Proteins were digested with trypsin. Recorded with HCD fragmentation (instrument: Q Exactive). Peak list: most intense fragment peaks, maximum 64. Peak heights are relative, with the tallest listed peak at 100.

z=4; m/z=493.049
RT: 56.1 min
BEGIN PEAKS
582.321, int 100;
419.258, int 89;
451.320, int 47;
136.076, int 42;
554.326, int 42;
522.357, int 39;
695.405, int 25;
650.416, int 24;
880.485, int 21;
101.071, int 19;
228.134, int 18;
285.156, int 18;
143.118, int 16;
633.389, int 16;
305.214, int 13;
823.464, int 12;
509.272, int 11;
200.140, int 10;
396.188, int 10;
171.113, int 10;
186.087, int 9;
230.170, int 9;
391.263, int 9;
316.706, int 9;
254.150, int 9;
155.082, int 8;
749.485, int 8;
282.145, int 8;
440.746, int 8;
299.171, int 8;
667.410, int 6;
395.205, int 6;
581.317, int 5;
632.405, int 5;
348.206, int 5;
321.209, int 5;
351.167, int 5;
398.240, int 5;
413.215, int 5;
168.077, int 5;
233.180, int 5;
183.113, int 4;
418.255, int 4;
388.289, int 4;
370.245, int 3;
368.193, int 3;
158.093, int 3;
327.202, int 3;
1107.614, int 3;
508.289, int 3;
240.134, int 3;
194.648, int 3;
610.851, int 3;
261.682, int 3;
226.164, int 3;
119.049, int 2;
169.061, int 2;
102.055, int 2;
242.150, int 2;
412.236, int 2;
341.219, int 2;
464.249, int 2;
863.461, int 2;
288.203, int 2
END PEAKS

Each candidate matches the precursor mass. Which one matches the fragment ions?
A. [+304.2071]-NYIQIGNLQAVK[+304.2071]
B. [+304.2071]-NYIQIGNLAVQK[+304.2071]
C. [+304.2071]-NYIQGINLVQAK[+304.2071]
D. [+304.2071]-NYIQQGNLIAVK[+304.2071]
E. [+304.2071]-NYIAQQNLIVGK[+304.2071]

C

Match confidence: near certain, 99%
Ion assignments:
* 582.32 = b2
* 419.26 = b1
* 451.32 = y1
* 136.08 = imm. Y
* 554.33 = a2
* 522.36 = y2
* 695.41 = b3
* 650.42 = y3
* 880.49 = b5
* 101.07 = imm. Q
* 228.13 = internal IN
* 285.16 = internal GIN
* 143.12 = internal GI-CO
* 633.39 = y3-NH3
* 305.21 = intact tag
* 823.46 = b4
* 200.14 = internal IN-CO
* 171.11 = internal GI
* 186.09 = internal QG
* 391.26 = a1
* 749.49 = y4
* 299.17 = internal IQG
* 667.41 = a3
* 632.41 = y3-H2O
* 398.24 = internal GINL
* 413.22 = internal QGIN
* 158.09 = internal QG-CO
* 327.20 = internal NLV
* 1107.61 = b7
* 261.68 = y2^2+
* 226.16 = y1^2+
* 242.15 = internal IQ
* 341.22 = internal INL
* 863.46 = b5-NH3